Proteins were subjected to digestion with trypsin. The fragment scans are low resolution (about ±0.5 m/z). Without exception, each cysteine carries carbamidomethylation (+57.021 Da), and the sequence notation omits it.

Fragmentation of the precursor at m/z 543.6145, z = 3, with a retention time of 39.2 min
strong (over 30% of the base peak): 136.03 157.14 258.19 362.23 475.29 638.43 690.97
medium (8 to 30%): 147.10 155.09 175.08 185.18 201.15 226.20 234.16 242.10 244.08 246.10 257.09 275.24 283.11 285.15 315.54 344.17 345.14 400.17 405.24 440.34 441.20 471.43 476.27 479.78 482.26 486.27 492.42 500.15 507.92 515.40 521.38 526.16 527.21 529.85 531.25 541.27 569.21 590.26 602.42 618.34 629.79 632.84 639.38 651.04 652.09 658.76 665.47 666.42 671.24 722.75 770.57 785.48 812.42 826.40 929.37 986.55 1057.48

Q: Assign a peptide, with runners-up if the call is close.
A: VNDKSVGGSFYLQSK
Reliability: confident, 99%

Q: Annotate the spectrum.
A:
136.03 → Imm-Y
147.10 → y1
234.16 → y2
344.17 → y3-H2O
345.14 → y3-NH3
362.23 → y3
475.29 → y4
476.27 → y4 iso1
638.43 → y5
639.38 → y5 iso1
651.04 → y12++
785.48 → y6
826.40 → b9-H2O
986.55 → y9

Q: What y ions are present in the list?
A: y1, y2, y3, y4, y5, y6, y9 and y12.

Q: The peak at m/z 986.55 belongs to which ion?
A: Assignment for m/z 986.55: y9, i.e. the last 9 residues (GGSFYLQSK), charge 1+.

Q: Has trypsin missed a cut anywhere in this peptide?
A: Yes, 1; the enzyme did not cut after K4.

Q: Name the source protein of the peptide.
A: Mitochondrial import inner membrane translocase subunit TIM16 (Pam16, Q9CQV1), residues 83 to 97; the same sequence is also encoded elsewhere (other genes: 1).